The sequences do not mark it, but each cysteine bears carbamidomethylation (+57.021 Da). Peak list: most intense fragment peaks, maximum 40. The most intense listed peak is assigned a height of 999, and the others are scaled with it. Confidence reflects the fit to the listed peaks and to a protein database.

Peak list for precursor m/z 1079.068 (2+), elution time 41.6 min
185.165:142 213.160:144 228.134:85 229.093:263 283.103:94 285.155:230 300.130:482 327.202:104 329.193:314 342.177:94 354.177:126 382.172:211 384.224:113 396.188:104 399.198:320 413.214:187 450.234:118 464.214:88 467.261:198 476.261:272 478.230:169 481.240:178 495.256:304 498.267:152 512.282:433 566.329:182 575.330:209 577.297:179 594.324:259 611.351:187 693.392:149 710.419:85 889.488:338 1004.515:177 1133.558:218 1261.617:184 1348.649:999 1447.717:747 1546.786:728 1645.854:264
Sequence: VLNNAVVVSQEDNSIVFGPR (prob. 99%)
Modified residues: none
Chemical formula: C94H153N27O31
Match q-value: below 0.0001
Protein match: Large ribosomal subunit protein uL6 (rplF, B6EPU0)
Residues: 36-55
Taxon: Aliivibrio salmonicida
Measured neutral mass: 2156.121 Da
Peak labels: 329.193 (y3); 476.261 (y4); 575.330 (y5); 889.488 (y8); 1004.515 (y9); 1133.558 (y10); 1261.617 (y11); 1348.649 (y12); 1447.717 (y13); 1546.786 (y14); 1645.854 (y15); 213.160 (b2); 327.202 (b3); 512.282 (b5); 611.351 (b6); 710.419 (b7); 495.256 (b5-NH3); 594.324 (b6-NH3); 693.392 (b7-NH3); 185.165 (a2); 228.134 (LN internal); 229.093 (NN internal); 285.155 (NAV internal); 300.130 (NNA internal); 342.177 (LNN internal); 384.224 (NAVV internal); 399.198 (NNAV internal); 413.214 (LNNA internal)

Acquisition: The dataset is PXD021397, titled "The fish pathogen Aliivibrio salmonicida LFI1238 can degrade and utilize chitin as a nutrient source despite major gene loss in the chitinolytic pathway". Source species: Aliivibrio salmonicida LFI1238. Sample conditions: strain: LFI1238; medium: minimal medium with 1% beta-chitin as sole carbon source; time: mid-exponential phase. The digesting enzyme was trypsin. For these measurements the instrument was Q Exactive and fragmentation was done by HCD.